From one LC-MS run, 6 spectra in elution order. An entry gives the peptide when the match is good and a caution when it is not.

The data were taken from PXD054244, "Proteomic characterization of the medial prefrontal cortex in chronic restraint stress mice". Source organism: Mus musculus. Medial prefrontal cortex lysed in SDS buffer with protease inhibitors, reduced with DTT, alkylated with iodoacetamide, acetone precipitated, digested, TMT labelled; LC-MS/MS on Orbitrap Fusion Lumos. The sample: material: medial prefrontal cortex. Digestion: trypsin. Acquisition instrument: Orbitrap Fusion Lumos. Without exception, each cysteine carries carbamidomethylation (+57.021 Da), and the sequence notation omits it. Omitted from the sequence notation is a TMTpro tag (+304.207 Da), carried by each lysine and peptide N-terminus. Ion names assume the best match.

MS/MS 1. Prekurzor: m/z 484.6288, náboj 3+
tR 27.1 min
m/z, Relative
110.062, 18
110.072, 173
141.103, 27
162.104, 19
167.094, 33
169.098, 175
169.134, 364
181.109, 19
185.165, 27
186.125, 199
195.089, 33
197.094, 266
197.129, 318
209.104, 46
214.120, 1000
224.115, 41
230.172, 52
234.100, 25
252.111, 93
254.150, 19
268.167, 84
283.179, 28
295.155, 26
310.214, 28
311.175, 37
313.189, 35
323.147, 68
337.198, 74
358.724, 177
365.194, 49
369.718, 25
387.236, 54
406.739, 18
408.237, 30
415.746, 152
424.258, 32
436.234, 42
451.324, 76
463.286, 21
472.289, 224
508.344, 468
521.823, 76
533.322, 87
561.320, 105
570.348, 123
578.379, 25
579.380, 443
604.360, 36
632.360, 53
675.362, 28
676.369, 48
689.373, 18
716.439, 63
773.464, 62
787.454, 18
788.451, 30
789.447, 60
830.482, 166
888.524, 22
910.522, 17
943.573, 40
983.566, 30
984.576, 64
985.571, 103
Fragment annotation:
mz,ion
451.324,y1 +K
716.439,b4
358.724,b4++
773.464,b5 +G
387.236,b5++
830.482,b6 +G
415.746,b6++
406.739,b6-H2O++
Assignment: RSAPGGGNK (more likely than not)

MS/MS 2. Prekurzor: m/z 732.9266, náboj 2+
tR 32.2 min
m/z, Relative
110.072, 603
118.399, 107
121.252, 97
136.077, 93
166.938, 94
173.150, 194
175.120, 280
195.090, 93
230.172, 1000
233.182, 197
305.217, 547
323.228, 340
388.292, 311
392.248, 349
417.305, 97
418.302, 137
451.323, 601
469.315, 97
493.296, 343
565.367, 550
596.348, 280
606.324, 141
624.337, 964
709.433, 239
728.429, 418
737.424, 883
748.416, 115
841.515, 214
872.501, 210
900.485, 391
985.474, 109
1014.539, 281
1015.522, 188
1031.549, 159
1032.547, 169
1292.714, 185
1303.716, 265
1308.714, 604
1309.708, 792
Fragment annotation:
mz,ion
451.323,y1 +K
565.367,y2 +N
728.429,y3 +Y
841.515,y4 +L
392.248,b1 +S
493.296,b2 +T
624.337,b3 +M
737.424,b4 +L
900.485,b5 +Y
1014.539,b6 +N
606.324,b3-H2O
596.348,a3
136.077,imm(Y)
305.217,intact tag
Assignment: STMLYNK (almost certain)
Modifications: only the fixed ones; Mass error: +5.7 ppm; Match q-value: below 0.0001; Taxon: Mus musculus; Residues whose order the peaks leave open: none

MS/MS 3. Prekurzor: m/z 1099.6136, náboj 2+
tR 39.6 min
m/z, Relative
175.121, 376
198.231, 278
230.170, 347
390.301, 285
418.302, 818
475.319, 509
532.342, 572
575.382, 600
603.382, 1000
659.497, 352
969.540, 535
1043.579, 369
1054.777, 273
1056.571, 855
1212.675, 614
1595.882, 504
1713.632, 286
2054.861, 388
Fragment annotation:
mz,ion
175.121,y1 +R
969.540,y9
1056.571,y10 +S
1212.675,y12 +GV
418.302,b1 +L
475.319,b2 +G
532.342,b3 +G
603.382,b4 +A
1043.579,b9
390.301,a1
575.382,a4
Assignment: LGGAPTGQGVSPSPSAILER (highly likely)
Modifications: only the fixed ones; Mass error: +4.5 ppm; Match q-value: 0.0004; Taxon: Mus musculus; Residues whose order the peaks leave open: P5-Q8, P12-E19

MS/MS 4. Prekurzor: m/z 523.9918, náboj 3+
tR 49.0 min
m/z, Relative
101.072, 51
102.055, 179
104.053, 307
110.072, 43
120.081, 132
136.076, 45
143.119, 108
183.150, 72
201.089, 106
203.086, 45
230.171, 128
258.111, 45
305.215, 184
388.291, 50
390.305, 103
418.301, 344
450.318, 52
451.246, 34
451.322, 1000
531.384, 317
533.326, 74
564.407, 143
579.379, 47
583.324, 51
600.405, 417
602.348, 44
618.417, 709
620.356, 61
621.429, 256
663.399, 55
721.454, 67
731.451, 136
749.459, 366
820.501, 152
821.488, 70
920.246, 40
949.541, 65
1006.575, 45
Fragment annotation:
mz,ion
451.322,y1 +K
564.407,y2 +I
621.429,y3 +G
418.301,b1 +I
531.384,b2 +L
618.417,b3 +S
749.459,b4 +M
820.501,b5 +A
949.541,b6 +E
600.405,b3-H2O
731.451,b4-H2O
390.305,a1
201.089,internal AE
203.086,internal MA
258.111,internal AEG
102.055,imm(E)
104.053,imm(M)
305.215,intact tag
Assignment: ILSMAEGIK (almost certain)
Modifications: only the fixed ones; Mass error: +5.0 ppm; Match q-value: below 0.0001; Taxon: Mus musculus; Residues whose order the peaks leave open: none

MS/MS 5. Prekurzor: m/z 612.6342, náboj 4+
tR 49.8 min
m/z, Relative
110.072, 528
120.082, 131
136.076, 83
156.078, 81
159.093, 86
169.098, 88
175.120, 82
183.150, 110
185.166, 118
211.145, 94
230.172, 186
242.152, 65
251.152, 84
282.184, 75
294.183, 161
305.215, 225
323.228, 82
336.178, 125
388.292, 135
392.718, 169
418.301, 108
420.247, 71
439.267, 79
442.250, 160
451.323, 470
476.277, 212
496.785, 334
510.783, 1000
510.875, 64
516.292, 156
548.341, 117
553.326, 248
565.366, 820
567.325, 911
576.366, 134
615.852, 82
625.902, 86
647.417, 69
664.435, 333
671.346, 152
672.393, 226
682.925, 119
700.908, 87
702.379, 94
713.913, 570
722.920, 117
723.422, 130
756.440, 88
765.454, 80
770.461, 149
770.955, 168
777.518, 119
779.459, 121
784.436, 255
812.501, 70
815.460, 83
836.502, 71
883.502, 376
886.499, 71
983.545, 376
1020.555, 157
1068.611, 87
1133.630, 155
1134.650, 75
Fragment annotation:
mz,ion
451.323,y1 +K
565.366,y2 +N
664.435,y3 +V
777.518,y4 +L
420.247,b1 +D
671.346,b3 +NH
336.178,b3++
784.436,b4 +L
392.718,b4++
883.502,b5 +V
442.250,b5++
1020.555,b6 +H
510.783,b6++
1133.630,b7 +L
567.325,b7++
615.852,b8++ +P
672.393,b9++ +L
722.920,b10++ +T
779.459,b11++ +L
548.341,y2-NH3
647.417,y3-NH3
713.913,b10-H2O++
770.461,b11-H2O++
770.955,b11-NH3++
756.440,a4
183.150,internal LP-CO
211.145,internal LP
251.152,internal HL
110.072,imm(H)
305.215,intact tag
723.422,b10++ isotope
Assignment: DNHLVHLPLTLILVNK (almost certain)
Modifications: only the fixed ones; Mass error: +6.4 ppm; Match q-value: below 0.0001; Taxon: Mus musculus; Residues whose order the peaks leave open: N2-H3

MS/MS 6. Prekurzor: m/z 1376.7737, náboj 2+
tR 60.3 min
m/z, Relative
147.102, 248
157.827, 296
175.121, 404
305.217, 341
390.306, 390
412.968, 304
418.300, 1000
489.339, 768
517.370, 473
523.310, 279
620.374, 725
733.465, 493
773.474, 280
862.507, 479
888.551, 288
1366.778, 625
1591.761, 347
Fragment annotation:
mz,ion
175.121,y1 +R
418.300,b1 +I
489.339,b2 +A
620.374,b3 +M
733.465,b4 +L
862.507,b5 +E
390.306,a1
305.217,intact tag
Assignment: IAMLEPLTVDLNPQYYLLVSR (highly likely)
Modifications: only the fixed ones; Mass error: +4.5 ppm; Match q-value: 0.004; Taxon: Mus musculus; Residues whose order the peaks leave open: P6-S20